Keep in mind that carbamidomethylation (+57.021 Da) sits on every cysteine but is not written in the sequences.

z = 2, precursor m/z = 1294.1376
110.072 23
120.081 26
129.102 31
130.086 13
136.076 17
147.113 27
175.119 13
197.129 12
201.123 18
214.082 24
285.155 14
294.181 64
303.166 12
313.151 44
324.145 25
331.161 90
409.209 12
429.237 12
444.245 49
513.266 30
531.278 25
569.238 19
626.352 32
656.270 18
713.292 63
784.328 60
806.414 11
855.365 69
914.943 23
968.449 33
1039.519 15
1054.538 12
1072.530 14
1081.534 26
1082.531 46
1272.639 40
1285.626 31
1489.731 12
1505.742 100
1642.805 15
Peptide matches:
  (carb)-STVLSLDWHPNNVLLAAGSCDFK (prob. 99%)
Formula: C114H175N31O36S
Calculated monoisotopic mass: 2586.2537 Da
Precursor mass error: +2.7 ppm
Cleavages seen: 16 of 22
Precursor neutral mass: 2586.261 Da
Order not fixed by the main ion series: S1-V3, L6-D7, P10-V13
Annotation:
- 1505.742: y14
- 331.161: b3
- 855.365: y8
- 294.181: y2
- 713.292: y6
- 784.328: y7
- 444.245: b4
- 1082.531: b9
- 313.151: b3-H2O
- 968.449: y9
- 626.352: b6-H2O
- 129.102: y1-H2O
- 1285.626: p-NH3++
- 513.266: b5-H2O
- 147.113: y1
- 1081.534: y10
- 120.081: F immonium
- 531.278: b5
- 324.145: int WH
- 214.082: b2-H2O
- 110.072: H immonium
- 914.943: y16++
- 569.238: y4
- 201.123: int TV
- 656.270: y5
- 1642.805: y15
- 130.086: y1-NH3
- 1054.538: a9
- 429.237: int LSLD
- 409.209: y3
- 303.166: a3

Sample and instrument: Species: Homo sapiens. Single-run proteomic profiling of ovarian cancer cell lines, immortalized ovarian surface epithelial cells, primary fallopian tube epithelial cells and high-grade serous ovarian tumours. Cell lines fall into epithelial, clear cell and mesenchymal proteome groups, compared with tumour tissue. Sample details: material: cell line; strain: SNU119. enzyme=trypsin. The method of fragmentation was HCD.